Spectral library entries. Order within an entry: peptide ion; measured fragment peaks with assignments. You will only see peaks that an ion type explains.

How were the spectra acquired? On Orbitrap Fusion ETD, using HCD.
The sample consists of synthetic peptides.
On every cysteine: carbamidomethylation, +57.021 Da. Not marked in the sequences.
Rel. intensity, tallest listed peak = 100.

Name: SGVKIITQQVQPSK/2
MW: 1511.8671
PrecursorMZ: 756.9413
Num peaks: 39
101.070 2 Q immonium
129.102 72 y1-18
130.085 1 y1-17
147.113 10 y1
185.091 3 int. PS
228.133 2 int. QV
228.170 6 int. VK
234.145 11 y2
244.128 5 b3
313.186 8 y3-18
331.197 100 y3
356.191 1 int. QQV
358.175 3 int. TQQ
372.224 17 b4
441.244 11 y4-18
442.229 20 y4-17
457.240 5 int. TQQV
457.313 7 a5
459.259 11 y4
467.298 14 b5-18
478.282 7 b9^2
485.308 46 b5
558.329 8 y5
570.402 3 a6
598.390 23 b6
626.861 3 y11-17^2
635.380 28 y11^2
669.357 5 y6-17
686.383 11 y6
699.440 6 b7
827.501 9 b8
915.489 44 y8
955.553 10 b9
1028.573 71 y9
1054.621 12 b10
1141.656 40 y10
1165.654 3 b11-17
1182.680 27 b11
1269.761 6 y11
P(correct): 99%

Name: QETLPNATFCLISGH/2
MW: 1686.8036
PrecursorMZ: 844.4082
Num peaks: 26
101.071 6 a1
110.071 11 H immonium
120.080 6 F immonium
156.076 19 y1
230.114 13 a2
240.098 11 b2-18
241.081 5 b2-17
258.107 36 b2
283.142 6 int. PNA
300.129 29 y3
341.145 38 b3-18
342.127 18 b3-17
359.155 36 b3
413.215 15 y4
454.228 19 b4-18
472.250 17 b4
531.258 9 int. PNATF
608.795 17 y11^2
686.333 16 y6
833.400 15 y7
835.416 13 parent-18^2
835.897 5 parent-17^2
934.448 15 y8
1005.473 6 y9
1119.539 10 y10
1216.576 100 y11
P(correct): 99%

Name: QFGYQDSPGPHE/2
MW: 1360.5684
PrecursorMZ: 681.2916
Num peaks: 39
101.071 13 a1
102.055 3 E immonium
110.071 6 H immonium
120.081 6 F immonium
136.076 72 Y immonium
155.081 4 int. PG
193.097 20 int. GY-28
221.091 4 int. GY
235.118 5 int. PH
244.097 6 int. QD
248.139 37 a2
258.122 4 b2-18
259.107 14 b2-17
276.134 11 b2
285.118 5 y2
292.128 6 int. YQ
382.171 22 y3
389.191 5 int. PGPH
439.192 14 y4
479.190 12 b4-17
536.246 100 y5
598.764 13 b11-18^2
605.267 4 y6-18
607.767 4 b11^2
623.275 47 y6
672.285 100 parent-18^2
672.779 28 parent-17^2
720.293 6 y7-18
721.293 19 b6-18
738.305 47 y7
808.328 5 b7-18
848.349 15 y8-18
849.337 33 y8-17
866.363 22 y8
962.404 6 b9-18
1029.424 11 y9
1086.445 63 y10
1087.465 10 y10+i
1233.512 5 y11
P(correct): 99%

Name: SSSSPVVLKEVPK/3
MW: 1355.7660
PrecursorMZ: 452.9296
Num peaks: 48
102.055 17 E immonium
129.102 14 y1-18
130.087 3 y1-17
147.076 56 a2
147.112 7 y1
157.061 10 b2-18
157.097 3 int. SP-28
169.133 17 int. PV-28
175.071 35 b2
185.092 3 int. SP
197.128 17 int. PV
226.155 7 y2-18
242.186 2 int. LK
244.092 8 b3-18
244.165 39 y2
254.113 5 int. SSP-18
266.151 2 int. SPV-18
272.124 2 int. SSP
284.162 3 int. SPV
296.196 9 int. PVV
331.127 2 b4-18
343.234 6 y3
357.212 3 int. KEV
371.189 4 int. SSPV
383.230 4 int. SPVV
406.765 5 y7^2
409.281 2 int. PVVL
446.925 2 parent-18^3
447.265 2 parent-18^3+i
456.300 4 y8^2
470.302 6 int. VLKE
472.276 7 y4
495.822 2 y9-18^2
496.316 2 y9-17^2
504.826 100 y9^2
537.375 2 int. PVVLK
548.342 26 y10^2
582.852 5 y11-18^2
591.857 35 y11^2
600.371 14 y5
626.371 2 y12-18^2
635.373 9 y12^2
666.415 4 int. PVVLKE
667.427 1 int. PVVLKE+i
713.455 21 y6
812.523 32 y7
911.588 8 y8
1008.643 12 y9
P(correct): 99%

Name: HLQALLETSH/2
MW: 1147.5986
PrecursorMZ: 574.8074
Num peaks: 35
102.055 14 E immonium
110.071 90 H immonium
138.066 4 y1-18
156.077 80 y1
199.180 6 int. LL-28
223.155 73 a2
225.098 6 y2-18
227.176 4 int. LL
242.149 5 int. LQ
243.109 29 y2
243.134 4 int. LE
251.150 100 b2
313.186 5 int. LQA
344.156 26 y3
361.198 20 b3-18
379.210 11 b3
450.245 13 b4
455.187 6 y4-18
473.200 16 y4
563.328 19 b5
565.802 35 parent-18^2
566.296 14 parent-17^2
586.282 16 y5
676.412 14 b6
699.364 12 y6
770.406 35 y7
805.460 21 b7
880.451 16 y8-18
881.436 36 y8-17
888.486 10 b8-18
898.461 42 y8
906.509 5 b8
975.516 5 b9-18
993.532 6 b9
1011.531 22 y9
P(correct): 99%

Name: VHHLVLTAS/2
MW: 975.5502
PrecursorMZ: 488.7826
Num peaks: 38
106.050 45 y1
110.071 48 H immonium
145.097 16 int. TA-28
155.081 11 int. TA-18
159.076 24 y2-18
173.092 45 int. TA
177.087 58 y2
187.144 9 int. LT-28
197.128 15 int. LT-18
215.139 16 int. LT
223.155 5 int. HL-28
237.135 25 b2
251.149 21 int. HL
260.125 21 y3-18
278.134 5 y3
293.676 20 b5^2
341.219 8 b6-18^2
350.218 50 b6^2
370.712 13 y7^2
373.207 10 y4-18
374.193 49 b3
391.217 5 y4
391.737 69 b7-18^2
400.742 53 b7^2
427.256 39 b8-18^2
436.264 23 b8^2
463.303 12 int. HLVL
479.783 15 parent-18^2
480.275 8 parent-17^2
558.345 13 a5
586.345 100 b5
671.432 9 a6
699.431 50 b6
722.416 5 y7-18
740.421 16 y7
782.466 57 b7-18
800.482 19 b7
853.506 10 b8-18
P(correct): 99%